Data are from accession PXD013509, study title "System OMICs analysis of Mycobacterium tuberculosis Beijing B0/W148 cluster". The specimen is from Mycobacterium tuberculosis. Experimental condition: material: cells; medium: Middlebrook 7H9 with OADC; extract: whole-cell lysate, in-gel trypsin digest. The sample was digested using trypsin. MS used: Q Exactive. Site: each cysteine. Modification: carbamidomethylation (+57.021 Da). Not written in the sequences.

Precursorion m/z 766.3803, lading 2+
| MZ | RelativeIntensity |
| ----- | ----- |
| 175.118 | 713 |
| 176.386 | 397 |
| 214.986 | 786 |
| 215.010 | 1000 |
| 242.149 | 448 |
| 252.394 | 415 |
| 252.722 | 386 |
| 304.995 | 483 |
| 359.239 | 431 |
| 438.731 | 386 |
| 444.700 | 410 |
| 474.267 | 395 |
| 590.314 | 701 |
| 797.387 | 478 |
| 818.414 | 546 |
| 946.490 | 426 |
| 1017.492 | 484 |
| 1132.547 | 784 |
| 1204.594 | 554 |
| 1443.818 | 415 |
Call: VASAADAQEVCAAIR
Assignment confidence: 90%
Molecular formula: C62H106N20O23S | Error: +0.0 ppm | Cleavages seen: 6 of 14 | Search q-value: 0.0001 | Precursor neutral mass: 1530.746 Da
Annotation:
175.118 y1
359.239 y3
590.314 y5
818.414 y7
946.490 y8
1132.547 y10